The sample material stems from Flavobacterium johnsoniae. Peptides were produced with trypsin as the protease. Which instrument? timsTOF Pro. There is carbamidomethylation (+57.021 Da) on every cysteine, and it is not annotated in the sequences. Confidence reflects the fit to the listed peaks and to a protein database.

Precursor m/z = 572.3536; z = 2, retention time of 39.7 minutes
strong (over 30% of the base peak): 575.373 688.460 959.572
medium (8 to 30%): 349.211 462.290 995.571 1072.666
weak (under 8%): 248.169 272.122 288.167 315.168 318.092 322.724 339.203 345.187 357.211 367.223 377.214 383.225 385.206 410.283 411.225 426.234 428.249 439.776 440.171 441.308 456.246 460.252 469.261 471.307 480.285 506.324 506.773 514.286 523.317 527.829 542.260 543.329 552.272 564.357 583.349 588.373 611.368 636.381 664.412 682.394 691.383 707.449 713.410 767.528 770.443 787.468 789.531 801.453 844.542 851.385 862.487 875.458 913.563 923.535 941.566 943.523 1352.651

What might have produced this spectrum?
1. ALN(+0.98)GVILITTK | 0.99

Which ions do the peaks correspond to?
y9 (959.57), y6 (688.46), y5 (575.37), y10 (1072.67), y4 (462.29), y3 (349.21), int LN(+0.98)GV (385.21), a5 (428.25), int ILIT (441.31), y8 (844.54), b5 (456.25), y9^2+ (480.29), b7-H2O (664.41), y10-H2O^2+ (527.83), int N(+0.98)GV (272.12), y9-H2O (941.57)

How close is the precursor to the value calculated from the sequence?
The theoretical value, m/z 572.3528, yields a relative error of +1.4 ppm.

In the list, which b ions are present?
b5.